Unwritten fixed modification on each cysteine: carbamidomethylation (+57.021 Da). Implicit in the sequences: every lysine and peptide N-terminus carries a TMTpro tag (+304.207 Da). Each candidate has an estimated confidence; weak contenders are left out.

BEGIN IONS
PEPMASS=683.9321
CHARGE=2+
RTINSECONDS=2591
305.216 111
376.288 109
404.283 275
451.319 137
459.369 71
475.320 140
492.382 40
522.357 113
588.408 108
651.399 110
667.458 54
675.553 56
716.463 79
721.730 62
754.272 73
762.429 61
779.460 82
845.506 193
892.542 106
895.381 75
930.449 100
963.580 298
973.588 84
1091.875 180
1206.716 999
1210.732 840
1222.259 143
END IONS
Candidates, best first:
* VALQEAK (confidence 0.99)
PTMs: only the fixed ones
Monoisotopic mass: 1365.8477 Da
Species: Homo sapiens
Observed mass: 1365.850 Da
Order taken from the database: none
Identified fragments:
mz,ion
451.319,y1
522.357,y2
651.399,y3
779.460,y4
892.542,y5
963.580,y6
404.283,b1
475.320,b2
588.408,b3
716.463,b4
845.506,b5
762.429,y4-NH3
376.288,a1
305.216,cleaved tag

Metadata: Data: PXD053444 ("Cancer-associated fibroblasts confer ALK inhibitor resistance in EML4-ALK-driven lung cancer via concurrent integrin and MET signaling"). organism=Homo sapiens. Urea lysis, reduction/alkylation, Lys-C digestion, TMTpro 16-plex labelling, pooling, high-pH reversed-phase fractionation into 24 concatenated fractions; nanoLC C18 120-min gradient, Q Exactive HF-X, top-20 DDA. Experimental condition: run type: fraction series; extract: whole proteome (no phospho-enrichment); tmt channels: vehicle (DMSO) or ALK inhibitor (AL1), monoculture or coculture with fibroblasts, 4 replicates each; fraction: 16.